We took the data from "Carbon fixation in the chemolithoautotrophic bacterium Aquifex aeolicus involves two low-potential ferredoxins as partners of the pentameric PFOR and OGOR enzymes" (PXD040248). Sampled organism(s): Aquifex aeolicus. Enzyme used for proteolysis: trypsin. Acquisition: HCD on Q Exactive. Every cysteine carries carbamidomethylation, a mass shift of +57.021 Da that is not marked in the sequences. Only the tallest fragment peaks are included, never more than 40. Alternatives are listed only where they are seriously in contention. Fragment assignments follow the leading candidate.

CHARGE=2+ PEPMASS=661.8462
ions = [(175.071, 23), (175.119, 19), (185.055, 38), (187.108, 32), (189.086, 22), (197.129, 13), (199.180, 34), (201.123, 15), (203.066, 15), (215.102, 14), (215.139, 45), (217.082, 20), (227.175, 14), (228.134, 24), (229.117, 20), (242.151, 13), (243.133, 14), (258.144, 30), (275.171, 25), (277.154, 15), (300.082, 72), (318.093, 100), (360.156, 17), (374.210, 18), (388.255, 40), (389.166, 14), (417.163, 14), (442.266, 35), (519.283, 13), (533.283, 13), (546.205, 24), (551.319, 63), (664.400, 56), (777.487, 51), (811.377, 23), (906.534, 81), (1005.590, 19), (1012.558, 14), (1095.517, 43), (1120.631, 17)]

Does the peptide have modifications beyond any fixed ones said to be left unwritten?
The answer is no.

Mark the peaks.
| m/z | ion |
|---|---|
| 318.093 | b3 |
| 906.534 | y7 |
| 300.082 | b3-H2O |
| 551.319 | y4 |
| 664.400 | y5 |
| 777.487 | y6 |
| 215.139 | int. EI-CO |
| 388.255 | y3 |
| 185.055 | b2-H2O |
| 199.180 | int. IL-CO |
| 187.108 | int. DV-CO |
| 258.144 | y2-NH3 |
| 275.171 | y2 |
| 546.205 | b5 |
| 175.071 | a2 |
| 229.117 | int. VE |
| 1005.590 | y8 |
| 1120.631 | y9 |
| 277.154 | int. LY |
| 201.123 | int. VE-CO |
| 203.066 | b2 |
| 227.175 | int. IL |
| 215.102 | int. DV |
| 389.166 | a4 |
| 417.163 | b4 |
| 243.133 | int. EI |
| 519.283 | int. EILY |
| 242.151 | int. LQ |

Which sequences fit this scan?
DSDVEILYLQK 99%

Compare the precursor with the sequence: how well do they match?
Using the theoretical m/z of 661.8456, one obtains an error of +1.0 ppm.